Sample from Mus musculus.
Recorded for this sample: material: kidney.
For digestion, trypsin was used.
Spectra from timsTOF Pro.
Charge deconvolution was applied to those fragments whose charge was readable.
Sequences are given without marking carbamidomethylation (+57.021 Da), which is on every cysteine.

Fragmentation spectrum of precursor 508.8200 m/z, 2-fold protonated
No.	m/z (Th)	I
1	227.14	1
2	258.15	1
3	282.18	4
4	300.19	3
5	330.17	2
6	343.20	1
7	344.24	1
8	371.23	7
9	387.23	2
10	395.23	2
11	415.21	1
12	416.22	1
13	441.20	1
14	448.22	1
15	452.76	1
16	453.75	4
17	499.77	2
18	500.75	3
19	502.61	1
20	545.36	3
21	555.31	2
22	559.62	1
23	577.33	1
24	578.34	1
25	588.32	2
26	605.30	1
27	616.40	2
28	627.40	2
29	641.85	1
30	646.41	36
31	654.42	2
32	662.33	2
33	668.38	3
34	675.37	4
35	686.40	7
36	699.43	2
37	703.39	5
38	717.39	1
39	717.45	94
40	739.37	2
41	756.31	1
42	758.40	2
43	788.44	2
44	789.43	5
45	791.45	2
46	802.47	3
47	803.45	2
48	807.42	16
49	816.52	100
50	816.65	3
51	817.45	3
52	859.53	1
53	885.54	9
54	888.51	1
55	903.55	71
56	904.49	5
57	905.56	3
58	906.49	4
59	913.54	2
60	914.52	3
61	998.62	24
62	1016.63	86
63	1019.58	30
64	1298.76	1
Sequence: LSVATK[+86.0368]IAK
Probability correct: 0.85
Alternative assignments: LSVATKIAK[+86.0368] (0.05)
The fragments leave the site open.
Mods: hydroxyisobutyrylation on K6 | Elemental formula: C46H85N11O14 | Share of listed intensity explained: 70% | Bond coverage: 6 of 8 | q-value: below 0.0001 | Organism: Mus musculus | Observed mass: 1015.625 Da | Stretches of unproven order: I7-K9
Annotation (first sequence): internal-SVA 258.15, b3-18 282.18, b3 300.19, b4 371.23, y4 545.36, y5 646.41, b6 686.40, y6 717.45, y7 816.52, y8-18 885.54, y8 903.55, precursor 1016.63